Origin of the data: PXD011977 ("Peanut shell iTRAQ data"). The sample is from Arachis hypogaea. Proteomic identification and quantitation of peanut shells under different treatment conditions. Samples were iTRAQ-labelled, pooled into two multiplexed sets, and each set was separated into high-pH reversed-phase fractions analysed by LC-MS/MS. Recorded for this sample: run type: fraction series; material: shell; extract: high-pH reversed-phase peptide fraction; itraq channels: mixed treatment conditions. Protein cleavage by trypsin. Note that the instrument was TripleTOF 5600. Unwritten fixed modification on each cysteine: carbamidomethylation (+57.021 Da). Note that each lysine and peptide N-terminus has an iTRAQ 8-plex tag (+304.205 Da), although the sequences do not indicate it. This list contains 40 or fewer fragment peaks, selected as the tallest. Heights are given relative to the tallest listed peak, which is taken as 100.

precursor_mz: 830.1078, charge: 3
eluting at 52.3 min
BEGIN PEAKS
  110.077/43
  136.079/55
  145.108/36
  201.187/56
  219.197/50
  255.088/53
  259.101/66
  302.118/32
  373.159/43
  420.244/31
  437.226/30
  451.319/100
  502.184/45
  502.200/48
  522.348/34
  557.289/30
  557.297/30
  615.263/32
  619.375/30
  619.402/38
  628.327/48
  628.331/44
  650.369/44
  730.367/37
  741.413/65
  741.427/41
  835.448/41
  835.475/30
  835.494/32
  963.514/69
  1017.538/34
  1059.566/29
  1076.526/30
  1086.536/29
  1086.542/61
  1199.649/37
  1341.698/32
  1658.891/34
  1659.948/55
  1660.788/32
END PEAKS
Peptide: DHAIMVN(deam)LAAALQNAGISAFR [75%]
Observed mass: 2487.302 Da
Ions assigned:
650.369: y_6
835.448: y_8
963.514: y_9
420.244: b_1
557.297: b_2
628.331: b_3
741.413: b_4
1086.542: b_7
1199.649: b_8
1341.698: b_10
1059.566: y_10-NH3